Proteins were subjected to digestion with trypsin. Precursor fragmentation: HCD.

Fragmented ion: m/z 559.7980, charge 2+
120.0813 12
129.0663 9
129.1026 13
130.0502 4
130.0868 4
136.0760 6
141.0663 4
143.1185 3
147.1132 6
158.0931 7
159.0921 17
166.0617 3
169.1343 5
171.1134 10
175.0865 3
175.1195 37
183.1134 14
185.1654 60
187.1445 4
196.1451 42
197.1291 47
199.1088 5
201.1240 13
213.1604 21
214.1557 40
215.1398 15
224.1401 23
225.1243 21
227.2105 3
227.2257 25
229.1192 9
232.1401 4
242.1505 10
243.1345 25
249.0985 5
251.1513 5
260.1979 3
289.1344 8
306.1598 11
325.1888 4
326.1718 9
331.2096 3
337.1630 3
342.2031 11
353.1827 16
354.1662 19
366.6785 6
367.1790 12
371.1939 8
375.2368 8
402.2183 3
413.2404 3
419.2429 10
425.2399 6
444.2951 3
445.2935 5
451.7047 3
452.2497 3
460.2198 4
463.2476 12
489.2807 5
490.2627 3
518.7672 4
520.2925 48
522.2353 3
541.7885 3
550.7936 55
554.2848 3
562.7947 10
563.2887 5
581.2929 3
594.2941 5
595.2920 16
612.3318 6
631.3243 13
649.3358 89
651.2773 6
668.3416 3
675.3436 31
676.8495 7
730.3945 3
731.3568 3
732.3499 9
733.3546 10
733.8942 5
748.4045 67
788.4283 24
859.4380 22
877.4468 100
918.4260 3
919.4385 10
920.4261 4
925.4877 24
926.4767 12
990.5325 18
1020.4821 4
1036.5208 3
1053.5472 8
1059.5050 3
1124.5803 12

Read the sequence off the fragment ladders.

Given a precursor m/z of 559.7980 and a charge of 2+, the neutral mass equals 1117.581 Da.

y ladder, read from the C-terminal end, beginning with water plus a proton (19.018):
y1 175.1195: +156.1017 = R
y2 306.1598: +131.0403 = M
y3 419.2429: +113.0831 = L/I
y4 520.2925: +101.0496 = T
y5 649.3358: +129.0433 = E
y6 748.4045: +99.0687 = V
y7 877.4468: +129.0423 = E
y8 990.5325: +113.0857 = L/I
Delta mass, final y ion to intact peptide (MH+): 128.06 = Q

We read the b series from the N-terminus, starting from a proton (1.007):
b2 242.1505: +241.1432 = maybe L/I + Q; order not shown
b3 371.1939: +129.0434 = E

This spectrum was matched to QLEVETLMR, which has a computed mass of 1117.580 Da. The ladders do not distinguish L from I.

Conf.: 99%
What each peak is: 158.0931 is y1-NH3 | 175.1195 is y1 | 187.1445 is internal-TL-CO | 197.1291 is internal-TL-H2O | 201.1240 is internal-EV-CO | 214.1557 is a2 | 215.1398 is internal-TL | 224.1401 is b2-H2O | 225.1243 is b2-NH3 | 229.1192 is internal-EV | 242.1505 is b2 | 243.1345 is internal-LE | 289.1344 is y2-NH3 | 306.1598 is y2 | 342.2031 is internal-LEV | 353.1827 is b3-H2O | 354.1662 is b3-NH3 | 371.1939 is b3 | 402.2183 is y3-NH3 | 419.2429 is y3 | 452.2497 is b4-H2O | 520.2925 is y4 | 550.7936 is parent-H2O^2 | 581.2929 is b5-H2O | 631.3243 is y5-H2O | 649.3358 is y5 | 730.3945 is y6-H2O | 748.4045 is y6 | 859.4380 is y7-H2O | 877.4468 is y7 | 990.5325 is y8